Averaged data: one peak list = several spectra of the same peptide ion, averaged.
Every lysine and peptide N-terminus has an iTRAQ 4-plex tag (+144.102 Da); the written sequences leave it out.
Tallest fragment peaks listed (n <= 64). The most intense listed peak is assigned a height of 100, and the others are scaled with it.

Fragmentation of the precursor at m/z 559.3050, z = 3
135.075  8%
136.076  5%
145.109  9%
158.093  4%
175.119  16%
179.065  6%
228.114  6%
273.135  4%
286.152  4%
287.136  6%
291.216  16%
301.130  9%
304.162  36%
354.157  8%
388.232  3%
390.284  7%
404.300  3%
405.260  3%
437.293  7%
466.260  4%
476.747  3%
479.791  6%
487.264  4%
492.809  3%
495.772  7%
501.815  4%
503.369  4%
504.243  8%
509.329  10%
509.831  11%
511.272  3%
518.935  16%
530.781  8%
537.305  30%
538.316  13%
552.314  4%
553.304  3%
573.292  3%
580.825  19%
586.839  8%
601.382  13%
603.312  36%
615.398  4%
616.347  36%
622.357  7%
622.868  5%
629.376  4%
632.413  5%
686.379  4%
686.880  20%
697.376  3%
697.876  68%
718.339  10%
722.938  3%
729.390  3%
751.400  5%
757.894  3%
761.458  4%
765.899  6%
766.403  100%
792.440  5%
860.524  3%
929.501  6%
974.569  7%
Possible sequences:
1. HYAGLKDVAEER - 99%
Modified residues: only the fixed ones
Elemental formula: C68[13C]6H118N20[15N]2O22
Matched intensity: 52%
Bond coverage: 11 of 11
Order taken from the database: none
Peak assignments: {"immonium Y": 136.076, "intact tag": 145.109, "y1-NH3": 158.093, "y1": 175.119, "y2-H2O": 286.152, "y2-NH3": 287.136, "y2": 304.162, "internal KD": 388.232, "b6^2+": 479.791, "y7^2+": 495.772, "y4": 504.243, "b7^2+": 537.305, "y8^2+": 552.314, "precursor-H2O^3+": 553.304, "b4": 573.292, "y9^2+": 580.825, "b8^2+": 586.839, "y5": 603.312, "y10^2+": 616.347, "b9^2+": 622.357, "b9^2+ iso1": 622.868, "b5": 686.379, "b10^2+": 686.880, "y11^2+": 697.876, "y6": 718.339, "b11^2+": 751.400}

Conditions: The biological source of the sample is Plasmodium falciparum. The peptide ions were fragmented by HCD.